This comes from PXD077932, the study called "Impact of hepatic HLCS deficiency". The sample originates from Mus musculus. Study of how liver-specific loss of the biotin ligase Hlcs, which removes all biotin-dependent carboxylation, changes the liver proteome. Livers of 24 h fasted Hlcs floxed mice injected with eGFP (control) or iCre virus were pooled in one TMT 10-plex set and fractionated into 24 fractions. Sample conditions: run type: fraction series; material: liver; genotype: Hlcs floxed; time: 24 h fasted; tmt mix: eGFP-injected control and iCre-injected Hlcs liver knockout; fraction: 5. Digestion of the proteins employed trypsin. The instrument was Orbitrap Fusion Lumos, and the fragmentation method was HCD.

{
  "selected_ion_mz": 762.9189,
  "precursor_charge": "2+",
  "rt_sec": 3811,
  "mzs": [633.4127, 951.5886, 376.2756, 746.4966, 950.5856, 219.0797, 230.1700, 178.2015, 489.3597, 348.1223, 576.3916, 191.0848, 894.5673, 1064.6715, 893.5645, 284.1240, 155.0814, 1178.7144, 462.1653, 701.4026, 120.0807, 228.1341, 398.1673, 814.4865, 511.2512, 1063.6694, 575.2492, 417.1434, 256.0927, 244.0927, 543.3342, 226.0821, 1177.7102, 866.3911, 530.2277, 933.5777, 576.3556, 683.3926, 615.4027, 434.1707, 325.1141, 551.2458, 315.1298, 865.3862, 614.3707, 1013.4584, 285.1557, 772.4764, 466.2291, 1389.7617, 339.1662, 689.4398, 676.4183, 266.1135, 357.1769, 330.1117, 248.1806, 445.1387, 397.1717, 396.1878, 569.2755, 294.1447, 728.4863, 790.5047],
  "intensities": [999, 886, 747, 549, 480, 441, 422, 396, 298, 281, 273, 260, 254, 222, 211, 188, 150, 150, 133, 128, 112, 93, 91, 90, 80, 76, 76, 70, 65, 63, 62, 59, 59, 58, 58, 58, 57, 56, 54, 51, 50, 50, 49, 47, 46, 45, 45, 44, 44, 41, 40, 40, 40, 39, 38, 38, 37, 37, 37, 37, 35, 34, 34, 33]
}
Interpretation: M[+15.9949]AENLGFLGSLK[+229.1629]
Confidence: secure, 99%
Chemical formula: C65[13C]4H114N15[15N]O20S | Share of listed intensity explained: 66% | From protein: Succinate--CoA ligase [GDP-forming] subunit beta, mitochondrial (Suclg2, Q9Z2I8) | Position in protein: 208-219 | Protein's organism: Mus musculus
Fragment matches: {"120.08": "Imm-F", "155.08": "b2-CH4SO", "191.08": "a2", "219.08": "b2", "226.08": "internal EN-H2O", "228.13": "internal NL", "230.17": "intact tag", "244.09": "internal EN", "284.12": "b3-CH4SO", "285.16": "internal NLG", "315.13": "internal AEN", "330.11": "b3-H2O", "339.17": "internal ENL-H2O", "348.12": "b3", "357.18": "internal ENL", "376.28": "y1", "398.17": "b4-CH4SO", "434.17": "a4", "445.14": "b4-NH3", "462.17": "b4", "489.36": "y2", "511.25": "b5-CH4SO", "575.25": "b5", "576.39": "y3", "615.40": "y4-H2O", "633.41": "y4", "728.49": "y5-H2O", "746.50": "y5", "893.56": "y6", "950.59": "y7", "1063.67": "y8", "1177.71": "y9"}